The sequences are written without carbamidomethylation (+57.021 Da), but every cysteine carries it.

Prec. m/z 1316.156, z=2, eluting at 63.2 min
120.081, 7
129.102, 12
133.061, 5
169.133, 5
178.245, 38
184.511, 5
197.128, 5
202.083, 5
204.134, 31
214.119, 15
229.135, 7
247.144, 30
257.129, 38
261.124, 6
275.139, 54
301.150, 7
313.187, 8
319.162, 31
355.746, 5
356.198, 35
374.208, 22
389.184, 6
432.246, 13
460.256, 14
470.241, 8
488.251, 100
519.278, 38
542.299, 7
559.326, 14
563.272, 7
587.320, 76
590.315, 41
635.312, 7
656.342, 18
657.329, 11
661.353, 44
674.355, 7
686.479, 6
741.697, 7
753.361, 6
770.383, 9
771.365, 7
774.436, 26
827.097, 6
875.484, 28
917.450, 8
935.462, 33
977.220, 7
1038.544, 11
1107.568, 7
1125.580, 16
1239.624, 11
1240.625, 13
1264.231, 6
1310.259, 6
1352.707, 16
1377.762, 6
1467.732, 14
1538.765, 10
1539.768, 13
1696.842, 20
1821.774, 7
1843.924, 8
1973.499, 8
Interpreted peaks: y2 +GK (204.13) | y3 +D (319.16) | y4 +I (432.25) | y5 +S (519.28) | y6 +A (590.32) | y7 +A (661.35) | y8 +L (774.44) | y9 +T (875.48) | y10 +Y (1038.54) | y11 +S (1125.58) | y12 +N (1239.62) | y13 +I (1352.71) | y14 +D (1467.73) | y15 +A (1538.77) | y17 +GT (1696.84) | y18 +F (1843.92) | b2 +[Delta:H(2)C(2)]-FT (275.14) | b3 +V (374.21) | b4 +N (488.25) | b5 +V (587.32) | b6 +S (674.36) | b8 +NF (935.46) | y1-H2O (129.10) | y3-H2O (301.15) | y11-H2O (1107.57) | b2-H2O (257.13) | b3-H2O (356.20) | b4-H2O (470.24) | b6-H2O (656.34) | b6-NH3 (657.33) | b7-H2O (770.38) | b7-NH3 (771.37) | b8-H2O (917.45) | a2 (247.14) | a4 (460.26) | a5 (559.33) | int(SN) (202.08) | int(VN) (214.12) | int(VNV) (313.19) | imm(F) (120.08) | y12 isotope (1240.63) | y15 isotope (1539.77)
Peptide: [Delta:H(2)C(2)]-FTVNVSNFGTADINSYTLAASIDGK
Posterior probability: 0.90
Could also be: none in contention
Modifications: an acetaldehyde adduct on the N-terminus; Intensity explained: 85%; Cleavages seen: 21 of 24; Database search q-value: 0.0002; Residues the ladder does not order: F1-T2, G9-T10, G24-K25

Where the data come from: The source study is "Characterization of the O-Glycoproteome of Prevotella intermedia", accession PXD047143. Sample source (organism): Prevotella intermedia ATCC 25611 = DSM 20706. Experimental condition: strain: ATCC 25611. Digestion enzyme: trypsin. The spectra were recorded on Orbitrap Fusion Lumos.